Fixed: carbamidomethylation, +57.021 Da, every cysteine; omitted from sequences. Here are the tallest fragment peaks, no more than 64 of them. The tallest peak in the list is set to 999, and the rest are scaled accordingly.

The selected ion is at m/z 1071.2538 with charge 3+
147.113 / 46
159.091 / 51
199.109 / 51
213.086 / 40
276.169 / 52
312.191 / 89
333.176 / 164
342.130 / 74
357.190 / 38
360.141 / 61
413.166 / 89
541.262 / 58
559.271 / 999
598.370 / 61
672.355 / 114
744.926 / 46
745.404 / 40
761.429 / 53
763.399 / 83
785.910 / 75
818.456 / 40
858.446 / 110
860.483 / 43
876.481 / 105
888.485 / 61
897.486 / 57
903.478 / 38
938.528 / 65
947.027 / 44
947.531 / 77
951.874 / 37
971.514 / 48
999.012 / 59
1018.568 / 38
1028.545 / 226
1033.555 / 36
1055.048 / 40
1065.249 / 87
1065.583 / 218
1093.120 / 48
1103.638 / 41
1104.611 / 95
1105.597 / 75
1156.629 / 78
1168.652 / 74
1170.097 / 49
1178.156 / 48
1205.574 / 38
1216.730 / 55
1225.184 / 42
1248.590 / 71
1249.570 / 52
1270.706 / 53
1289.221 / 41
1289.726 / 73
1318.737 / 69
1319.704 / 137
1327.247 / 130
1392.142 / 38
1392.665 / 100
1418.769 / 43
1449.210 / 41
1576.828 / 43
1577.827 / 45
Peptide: ETEFKKIKVLGSGAFGTVYKGLWIPEGEK
Confidence in the match: 99%
Mods: none | Calculated mass: 3210.7329 Da | Mass error: +2.1 ppm | Bond coverage: 18 of 28 | From protein: Epidermal growth factor receptor (EGFR, P00533) | Protein's organism: Homo sapiens | Residues whose order the peaks leave open: E1-E3, F4-K5, K8-V9, G11-A14, G16-T17, P25-E26, G27-E28
Interpreted peaks: y1 at 147.113, y3 at 333.176, y5 at 559.271, y6 at 672.355, y7 at 858.446, y8 at 971.514, y9 at 1028.545, y10 at 1156.629, y11 at 1319.704, y12 at 1418.769, y14 at 1576.828, y20(2+) at 1055.048, y22(2+) at 1168.652, y23(2+) at 1225.184, y24(2+) at 1289.221, b3 at 360.141, b6 at 763.399, b7 at 876.481, b9 at 1103.638, b10 at 1216.730, b14(2+) at 744.926, b15(2+) at 818.456, b17(2+) at 897.486, b18(2+) at 947.027, b23(2+) at 1270.706, b24(2+) at 1327.247, y5-H2O at 541.262, b2-H2O at 213.086, b3-H2O at 342.130, b17-H2O(2+) at 888.485, b18-NH3(2+) at 938.528, b24-NH3(2+) at 1318.737, parent-H2O(3+) at 1065.249, parent-NH3(3+) at 1065.583, internal FK at 276.169, internal GLW at 357.190, internal PEGE at 413.166, imm. W at 159.091, b18(2+) iso1 at 947.531, y24(2+) iso1 at 1289.726, y14 iso1 at 1577.827

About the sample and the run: Source species: Homo sapiens. Conditions of this sample: material: cells; genotype: wild type EGFR; extract: EGFR immunoprecipitate; method: AP-MS, Q Exactive. For digestion, trypsin was used. Spectra were acquired by HCD fragmentation.